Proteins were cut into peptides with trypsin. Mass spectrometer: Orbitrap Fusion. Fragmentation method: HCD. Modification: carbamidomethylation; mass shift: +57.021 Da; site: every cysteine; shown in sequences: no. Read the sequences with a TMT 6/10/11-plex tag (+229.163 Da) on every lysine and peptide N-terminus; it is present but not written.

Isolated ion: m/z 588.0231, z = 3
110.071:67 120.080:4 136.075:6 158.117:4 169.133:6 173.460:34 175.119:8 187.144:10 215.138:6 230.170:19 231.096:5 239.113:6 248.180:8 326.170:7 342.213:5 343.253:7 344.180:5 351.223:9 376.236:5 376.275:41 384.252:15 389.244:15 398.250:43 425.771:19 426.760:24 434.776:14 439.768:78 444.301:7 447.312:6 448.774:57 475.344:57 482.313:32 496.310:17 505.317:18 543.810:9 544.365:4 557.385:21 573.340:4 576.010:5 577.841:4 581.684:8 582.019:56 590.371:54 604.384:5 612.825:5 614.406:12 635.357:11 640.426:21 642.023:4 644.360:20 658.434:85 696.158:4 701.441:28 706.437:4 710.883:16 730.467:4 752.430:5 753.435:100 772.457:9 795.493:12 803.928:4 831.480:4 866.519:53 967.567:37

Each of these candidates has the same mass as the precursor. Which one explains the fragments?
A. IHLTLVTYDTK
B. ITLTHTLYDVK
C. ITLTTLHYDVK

Choice B, ITLTHTLYDVK. Tally of matched b and y ions: 2 for A, 15 for B and 10 for C.

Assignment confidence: 99%
Fragment matches:
imm H: 110.071
imm Y: 136.075
int(TL-CO): 187.144
int(TL): 215.138
cleaved tag: 230.170
int(TH): 239.113
b1: 343.253
y1: 376.275
b5-H2O++: 389.244
b5++: 398.250
b6-H2O++: 439.768
b2: 444.301
b6++: 448.774
y2: 475.344
b7-H2O++: 496.310
b7++: 505.317
y7-H2O++: 543.810
b3: 557.385
y3-NH3: 573.340
b8-H2O++: 577.841
parent-H2O+++: 582.019
y3: 590.371
b9-H2O++: 635.357
b4-H2O: 640.426
b9++: 644.360
b4: 658.434
y4: 753.435
b5: 795.493
y5: 866.519
y6: 967.567